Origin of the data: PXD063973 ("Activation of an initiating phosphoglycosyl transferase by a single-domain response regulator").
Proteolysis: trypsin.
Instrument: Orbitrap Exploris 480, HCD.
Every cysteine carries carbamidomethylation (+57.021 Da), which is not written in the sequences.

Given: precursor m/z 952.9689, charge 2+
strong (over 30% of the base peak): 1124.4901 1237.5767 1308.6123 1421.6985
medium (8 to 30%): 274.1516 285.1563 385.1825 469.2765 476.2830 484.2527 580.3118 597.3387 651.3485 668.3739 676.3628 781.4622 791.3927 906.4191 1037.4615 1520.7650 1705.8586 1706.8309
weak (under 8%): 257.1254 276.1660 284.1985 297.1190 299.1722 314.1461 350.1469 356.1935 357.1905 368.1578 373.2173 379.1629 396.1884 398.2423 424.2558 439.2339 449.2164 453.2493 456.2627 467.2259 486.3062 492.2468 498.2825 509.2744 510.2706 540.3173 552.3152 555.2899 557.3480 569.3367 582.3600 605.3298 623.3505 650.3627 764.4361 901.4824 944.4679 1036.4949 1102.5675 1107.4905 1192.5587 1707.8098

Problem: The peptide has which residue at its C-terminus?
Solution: Arginine, i.e. R.

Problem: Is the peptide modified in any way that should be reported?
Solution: No, nothing to report.

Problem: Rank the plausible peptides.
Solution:
- AQGQVLAISMDDAESLTR, 0.99

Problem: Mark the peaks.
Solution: b3 = 257.1254, y2 = 276.1660, int. VLA = 284.1985, int. GQV = 285.1563, int. QGQ = 314.1461, a4 = 357.1905, b4-NH3 = 368.1578, b4 = 385.1825, int. GQVL = 398.2423, b5-NH3 = 467.2259, y4 = 476.2830, b5 = 484.2527, b6-NH3 = 580.3118, b6 = 597.3387, y5 = 605.3298, b7-H2O = 650.3627, b7-NH3 = 651.3485, b7 = 668.3739, y6 = 676.3628, b8-NH3 = 764.4361, b8 = 781.4622, y7 = 791.3927, y8 = 906.4191, precursor-NH3 2+ = 944.4679, y9 = 1037.4615, y10 = 1124.4901, y11 = 1237.5767, y12 = 1308.6123, y13 = 1421.6985, y14 = 1520.7650, y16 = 1705.8586

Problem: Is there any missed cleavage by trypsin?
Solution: No.

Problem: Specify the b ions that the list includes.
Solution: b3, b4, b5, b6, b7 and b8.